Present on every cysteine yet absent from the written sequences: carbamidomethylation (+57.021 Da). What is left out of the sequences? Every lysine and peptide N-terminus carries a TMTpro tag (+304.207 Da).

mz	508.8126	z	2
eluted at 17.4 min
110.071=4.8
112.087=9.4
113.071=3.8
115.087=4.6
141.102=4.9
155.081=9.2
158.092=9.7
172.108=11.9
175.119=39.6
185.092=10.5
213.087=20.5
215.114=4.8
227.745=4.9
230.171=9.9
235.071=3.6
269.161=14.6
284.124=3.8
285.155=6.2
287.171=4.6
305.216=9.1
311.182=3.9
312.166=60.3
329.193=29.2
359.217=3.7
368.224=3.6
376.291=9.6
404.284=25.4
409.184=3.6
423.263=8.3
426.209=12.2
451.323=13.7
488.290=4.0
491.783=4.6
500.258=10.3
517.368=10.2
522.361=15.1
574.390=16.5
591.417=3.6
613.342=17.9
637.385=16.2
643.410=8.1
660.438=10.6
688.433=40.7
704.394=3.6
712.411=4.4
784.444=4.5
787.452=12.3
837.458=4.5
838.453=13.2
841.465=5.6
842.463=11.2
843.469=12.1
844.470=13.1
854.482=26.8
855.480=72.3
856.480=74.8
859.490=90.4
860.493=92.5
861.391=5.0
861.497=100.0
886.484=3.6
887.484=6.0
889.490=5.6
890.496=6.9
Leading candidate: VLGNPGR
Estimated confidence: 0.98
Elemental formula: C38[13C]7H78N12[15N]2O12
Precursor error: +0.7 ppm
Explained intensity: 30%
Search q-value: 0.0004
Source protein: Ubiquitin carboxyl-terminal hydrolase 37 (USP37, Q86T82)
Species: Homo sapiens
Stretches of unproven order: P5-G6
Peak annotations:
y1: 175.12
y3: 329.19
y5: 500.26
y6: 613.34
b1: 404.28
b2: 517.37
b3: 574.39
b4: 688.43
y1-NH3: 158.09
y2-NH3: 215.11
y3-H2O: 311.18
y3-NH3: 312.17
y4-NH3: 426.21
a1: 376.29
a4: 660.44
int LGN: 285.16
R-NH3 immonium: 112.09
whole tag: 305.22

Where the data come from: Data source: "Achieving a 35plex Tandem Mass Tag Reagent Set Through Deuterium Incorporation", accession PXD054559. The sample comes from Homo sapiens. Conditions of this sample: material: cells. Protein digestion was performed with trypsin. The fragments were produced by HCD.